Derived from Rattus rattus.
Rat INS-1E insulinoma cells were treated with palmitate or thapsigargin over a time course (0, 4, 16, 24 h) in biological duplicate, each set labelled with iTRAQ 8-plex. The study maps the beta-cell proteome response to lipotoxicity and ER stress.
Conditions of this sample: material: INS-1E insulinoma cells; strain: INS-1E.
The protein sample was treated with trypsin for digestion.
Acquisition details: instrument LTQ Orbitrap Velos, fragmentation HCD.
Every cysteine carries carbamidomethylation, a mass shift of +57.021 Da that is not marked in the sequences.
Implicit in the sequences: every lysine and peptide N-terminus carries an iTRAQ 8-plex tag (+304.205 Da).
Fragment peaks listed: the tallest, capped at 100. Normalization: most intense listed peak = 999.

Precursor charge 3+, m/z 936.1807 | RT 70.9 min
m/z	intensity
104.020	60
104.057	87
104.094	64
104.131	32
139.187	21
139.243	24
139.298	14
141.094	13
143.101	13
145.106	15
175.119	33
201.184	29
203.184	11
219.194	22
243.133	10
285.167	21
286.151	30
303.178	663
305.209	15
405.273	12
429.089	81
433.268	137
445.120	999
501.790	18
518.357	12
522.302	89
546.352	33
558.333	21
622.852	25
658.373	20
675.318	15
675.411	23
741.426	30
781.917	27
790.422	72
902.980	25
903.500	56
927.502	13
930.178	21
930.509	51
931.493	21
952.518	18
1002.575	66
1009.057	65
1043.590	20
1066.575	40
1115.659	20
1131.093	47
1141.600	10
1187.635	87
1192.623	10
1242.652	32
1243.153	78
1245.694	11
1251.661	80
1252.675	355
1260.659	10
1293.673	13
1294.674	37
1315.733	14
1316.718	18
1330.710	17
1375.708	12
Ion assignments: 175.119 [y_1]; 303.178 [y_2]; 1043.590 [y_9]; 522.302 [y_9^2]; 781.917 [y_14^2]; 902.980 [y_16^2]; 952.518 [y_17^2]; 1009.057 [y_18^2]; 1131.093 [y_20^2]; 1187.635 [y_21^2]; 433.268 [b_1]; 546.352 [b_2]; 790.422 [b_4]; 903.500 [b_5]; 1002.575 [b_6]; 1115.659 [b_7]; 1315.733 [b_9]; 1252.675 [b_20^2]; 1316.718 [b_21^2]; 285.167 [y_2-18]; 286.151 [y_2-17]; 927.502 [y_8-17]; 1141.600 [y_10-17]; 1375.708 [y_12-17]; 658.373 [b_3-17]; 405.273 [a_1]; 518.357 [a_2]; 930.178 [prec-18^3]; 930.509 [prec-17^3]; 243.133 [internal LE]; 305.209 [cleaved tag]
Peptide matches:
  QLEDLVIEAVYADVLRGSLDQR | very high, 99%
Theoretical neutral mass: 2805.5179 Da; Matched intensity: 51%; Cleavages seen: 11 of 21; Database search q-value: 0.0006; Protein match: COP9 signalosome subunit 7A (Cops7a, G3V8Z9); Location: 146-167; Observed mass: 2805.520 Da